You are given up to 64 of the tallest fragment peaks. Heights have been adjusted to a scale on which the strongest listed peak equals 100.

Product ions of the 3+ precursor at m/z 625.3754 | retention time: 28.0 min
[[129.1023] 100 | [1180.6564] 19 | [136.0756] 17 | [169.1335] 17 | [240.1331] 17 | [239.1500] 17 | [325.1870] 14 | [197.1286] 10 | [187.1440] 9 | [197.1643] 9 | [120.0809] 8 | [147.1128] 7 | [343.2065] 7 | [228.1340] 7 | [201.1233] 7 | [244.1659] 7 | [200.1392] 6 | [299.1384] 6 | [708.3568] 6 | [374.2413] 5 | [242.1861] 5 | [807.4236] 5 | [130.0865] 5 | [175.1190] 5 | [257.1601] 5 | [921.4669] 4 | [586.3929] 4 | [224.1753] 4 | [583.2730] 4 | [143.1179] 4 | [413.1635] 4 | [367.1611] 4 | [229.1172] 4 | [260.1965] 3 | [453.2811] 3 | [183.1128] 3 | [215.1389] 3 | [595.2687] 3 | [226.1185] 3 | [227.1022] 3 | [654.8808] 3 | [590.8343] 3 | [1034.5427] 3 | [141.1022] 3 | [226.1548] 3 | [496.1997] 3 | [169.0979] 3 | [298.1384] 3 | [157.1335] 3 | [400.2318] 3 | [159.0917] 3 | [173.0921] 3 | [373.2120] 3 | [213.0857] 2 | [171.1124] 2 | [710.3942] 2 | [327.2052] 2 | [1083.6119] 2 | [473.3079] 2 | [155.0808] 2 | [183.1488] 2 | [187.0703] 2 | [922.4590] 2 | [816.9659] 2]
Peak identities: y1-H2O = 129.10; y1-NH3 = 130.09; y1 = 147.11; b2-H2O = 224.18; b2 = 242.19; y2 = 260.20; y3 = 374.24; y4 = 473.31; y5 = 586.39; y11 2+ = 590.83; y12 2+ = 654.88; y13-NH3 2+ = 710.39; y15 2+ = 816.97; y10 = 1083.61; y11 = 1180.66
Possible sequences:
- KIPVQKPGPDEVLVNIK: confident
Modifications: none; Molecular formula: C86H148N22O24; Backbone bonds with an ion: 9 of 16; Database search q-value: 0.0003; Neutral mass: 1873.104 Da

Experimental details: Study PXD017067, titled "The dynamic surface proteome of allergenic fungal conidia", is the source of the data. Conditions of this sample: organism: Alternaria alternata; material: resting conidia. The peptides come from proteins digested with trypsin. The instrument used was Q Exactive.